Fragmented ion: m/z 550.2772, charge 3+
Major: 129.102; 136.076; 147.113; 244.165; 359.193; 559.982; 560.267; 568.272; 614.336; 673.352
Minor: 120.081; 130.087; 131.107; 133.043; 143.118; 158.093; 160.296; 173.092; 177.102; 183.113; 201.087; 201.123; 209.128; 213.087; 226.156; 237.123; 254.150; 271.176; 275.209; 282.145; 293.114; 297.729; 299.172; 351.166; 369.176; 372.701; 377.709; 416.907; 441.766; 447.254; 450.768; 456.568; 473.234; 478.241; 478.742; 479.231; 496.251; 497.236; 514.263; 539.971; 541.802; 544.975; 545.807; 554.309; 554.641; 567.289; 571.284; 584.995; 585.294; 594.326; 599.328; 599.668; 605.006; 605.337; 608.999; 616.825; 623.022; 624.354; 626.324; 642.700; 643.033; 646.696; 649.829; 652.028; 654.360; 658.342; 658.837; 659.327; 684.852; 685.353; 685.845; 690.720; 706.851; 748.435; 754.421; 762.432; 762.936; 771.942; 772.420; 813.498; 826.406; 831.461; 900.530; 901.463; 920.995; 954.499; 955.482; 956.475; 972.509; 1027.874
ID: [+57.0215]-QISQAYEVLSNPDK (60%)
Peak identities:
ion	m/z
immonium Y	136.08
y1-H2O	129.10
y1	147.11
y6	673.35
y3	359.19
y5	560.27
b5-NH3	568.27
y7	772.42
b5	585.29
y1-NH3	130.09
b2-NH3	282.15
y8	901.46
b5-H2O	567.29
b4	514.26
y4	473.23
a2	271.18
b2	299.17
b4-H2O	496.25
y4²⁺	237.12
b3-NH3	369.18
b4-NH3	497.24
a1	158.09
y7-H2O²⁺	377.71

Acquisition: The origin of the sample is Trichoplusia ni. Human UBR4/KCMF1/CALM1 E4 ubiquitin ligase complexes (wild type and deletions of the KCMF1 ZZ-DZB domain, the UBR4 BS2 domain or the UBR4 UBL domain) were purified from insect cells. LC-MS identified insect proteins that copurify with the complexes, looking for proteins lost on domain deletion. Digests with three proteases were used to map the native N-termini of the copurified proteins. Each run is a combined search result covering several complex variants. The sample: strain: High Five cells; material: purified recombinant human UBR4/KCMF1/CALM1 complex with copurified insect proteins; extract: HisTrap affinity and size-exclusion purification. Digestion protease: trypsin. Acquired on Orbitrap Exploris 480 with HCD.